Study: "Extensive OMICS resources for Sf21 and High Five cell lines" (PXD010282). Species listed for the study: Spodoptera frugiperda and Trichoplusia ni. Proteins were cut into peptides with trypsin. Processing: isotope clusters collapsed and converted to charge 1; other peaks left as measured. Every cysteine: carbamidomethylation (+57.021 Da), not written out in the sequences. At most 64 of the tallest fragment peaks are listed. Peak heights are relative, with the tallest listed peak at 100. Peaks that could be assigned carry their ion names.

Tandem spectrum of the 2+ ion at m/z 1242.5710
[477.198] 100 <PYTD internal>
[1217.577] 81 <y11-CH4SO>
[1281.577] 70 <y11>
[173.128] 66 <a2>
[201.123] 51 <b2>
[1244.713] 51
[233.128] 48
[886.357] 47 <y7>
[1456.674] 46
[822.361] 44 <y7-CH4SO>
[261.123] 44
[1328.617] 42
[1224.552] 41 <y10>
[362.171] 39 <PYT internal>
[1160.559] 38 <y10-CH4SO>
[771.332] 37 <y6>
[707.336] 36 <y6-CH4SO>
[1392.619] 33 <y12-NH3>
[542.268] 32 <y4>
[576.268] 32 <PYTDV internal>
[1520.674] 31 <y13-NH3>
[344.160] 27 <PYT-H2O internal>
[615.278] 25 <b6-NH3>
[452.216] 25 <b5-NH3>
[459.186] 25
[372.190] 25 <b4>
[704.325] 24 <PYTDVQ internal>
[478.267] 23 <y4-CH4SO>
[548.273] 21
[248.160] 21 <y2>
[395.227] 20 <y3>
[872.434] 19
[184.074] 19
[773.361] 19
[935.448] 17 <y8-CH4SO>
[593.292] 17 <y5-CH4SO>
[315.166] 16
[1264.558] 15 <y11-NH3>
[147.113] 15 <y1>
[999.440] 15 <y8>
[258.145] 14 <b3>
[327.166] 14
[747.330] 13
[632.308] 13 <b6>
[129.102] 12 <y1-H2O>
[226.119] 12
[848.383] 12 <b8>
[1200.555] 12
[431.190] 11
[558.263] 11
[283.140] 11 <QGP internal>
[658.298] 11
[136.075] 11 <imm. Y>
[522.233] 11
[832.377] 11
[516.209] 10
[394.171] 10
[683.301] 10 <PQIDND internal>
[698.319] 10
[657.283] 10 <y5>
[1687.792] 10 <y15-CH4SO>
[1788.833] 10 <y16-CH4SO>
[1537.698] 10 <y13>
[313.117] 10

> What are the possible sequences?
TVGNPYTDVQQGPQIDNDM(ox)FTK (prob. 99%)

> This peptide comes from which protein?
SFRICE_004313 (SFRICE_004313, A0A2H1VID4, Spodoptera frugiperda), residues 318 to 339 (not unique: other genes encoding it, 1).

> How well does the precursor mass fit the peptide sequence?
The computed m/z is 1242.5710; the error is therefore 0.0 ppm.

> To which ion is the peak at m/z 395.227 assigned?
The peak at m/z 395.227 is the ion y3, which here means the last 3 residues (FTK), charge 1+.